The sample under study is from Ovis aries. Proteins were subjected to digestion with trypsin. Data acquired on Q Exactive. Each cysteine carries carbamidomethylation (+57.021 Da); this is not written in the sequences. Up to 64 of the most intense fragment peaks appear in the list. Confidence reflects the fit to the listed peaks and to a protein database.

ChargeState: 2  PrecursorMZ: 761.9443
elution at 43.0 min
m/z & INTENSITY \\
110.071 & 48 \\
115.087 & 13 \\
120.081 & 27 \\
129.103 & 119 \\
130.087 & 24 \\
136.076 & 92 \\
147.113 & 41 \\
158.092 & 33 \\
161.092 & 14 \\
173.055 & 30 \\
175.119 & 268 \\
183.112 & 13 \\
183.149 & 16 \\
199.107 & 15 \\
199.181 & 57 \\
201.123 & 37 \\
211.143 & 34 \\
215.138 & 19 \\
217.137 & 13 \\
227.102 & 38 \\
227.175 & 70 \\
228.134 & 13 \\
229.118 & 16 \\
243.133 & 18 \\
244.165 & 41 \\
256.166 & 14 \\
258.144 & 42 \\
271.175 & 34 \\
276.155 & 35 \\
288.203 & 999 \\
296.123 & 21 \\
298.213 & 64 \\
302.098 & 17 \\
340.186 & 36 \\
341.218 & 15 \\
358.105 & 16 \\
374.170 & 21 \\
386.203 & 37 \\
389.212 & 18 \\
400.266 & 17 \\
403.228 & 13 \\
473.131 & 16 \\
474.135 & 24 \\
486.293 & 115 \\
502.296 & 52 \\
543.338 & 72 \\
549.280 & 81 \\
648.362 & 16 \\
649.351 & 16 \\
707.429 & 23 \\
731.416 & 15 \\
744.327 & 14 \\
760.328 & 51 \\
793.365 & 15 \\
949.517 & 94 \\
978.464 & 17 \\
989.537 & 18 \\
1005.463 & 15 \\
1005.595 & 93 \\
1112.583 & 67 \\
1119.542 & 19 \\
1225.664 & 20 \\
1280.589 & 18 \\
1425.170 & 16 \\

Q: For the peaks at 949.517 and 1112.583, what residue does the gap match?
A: Spacing 163.066 -> tyrosine (Y), residue mass 163.063.

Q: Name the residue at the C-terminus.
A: Arginine, R.

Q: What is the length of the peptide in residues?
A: It contains 13 residues.

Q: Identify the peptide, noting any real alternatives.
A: LLALYNQGHIKPR
Posterior probability: 0.99

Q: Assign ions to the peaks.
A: 110.071 immonium H | 136.076 immonium Y | 158.092 y1-NH3 | 175.119 y1 | 199.181 a2 | 227.175 b2 | 298.213 b3 | 400.266 y3 | 707.429 y6 | 949.517 y8 | 1112.583 y9 | 1225.664 y10

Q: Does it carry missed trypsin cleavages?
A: Missed sites: 0.